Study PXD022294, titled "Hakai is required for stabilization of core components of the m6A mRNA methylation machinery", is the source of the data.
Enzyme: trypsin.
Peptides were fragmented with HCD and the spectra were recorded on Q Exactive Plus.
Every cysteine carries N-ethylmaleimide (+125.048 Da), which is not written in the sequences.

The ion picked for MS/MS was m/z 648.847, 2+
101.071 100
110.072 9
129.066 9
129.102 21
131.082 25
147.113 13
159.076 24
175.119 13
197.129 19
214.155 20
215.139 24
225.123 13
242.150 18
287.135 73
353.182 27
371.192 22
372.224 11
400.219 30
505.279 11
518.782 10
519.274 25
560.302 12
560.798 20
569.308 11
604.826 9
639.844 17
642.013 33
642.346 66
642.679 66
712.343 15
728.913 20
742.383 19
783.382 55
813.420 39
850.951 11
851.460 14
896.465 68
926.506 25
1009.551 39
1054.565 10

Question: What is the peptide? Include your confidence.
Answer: EIQIASNLSGHK - 99%

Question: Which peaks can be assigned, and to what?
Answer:
- 101.07: immonium Q
- 110.07: immonium H
- 129.10: y1-H2O
- 147.11: y1
- 215.14: a2
- 225.12: b2-H2O
- 353.18: b3-H2O
- 371.19: b3
- 400.22: internal QIAS
- 518.78: y10-H2O++
- 519.27: y10-NH3++
- 639.84: p-H2O++
- 642.35: b6
- 742.38: y7
- 813.42: y8
- 851.46: b8-H2O
- 926.51: y9
- 1054.57: y10

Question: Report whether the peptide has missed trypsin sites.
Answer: No missed sites.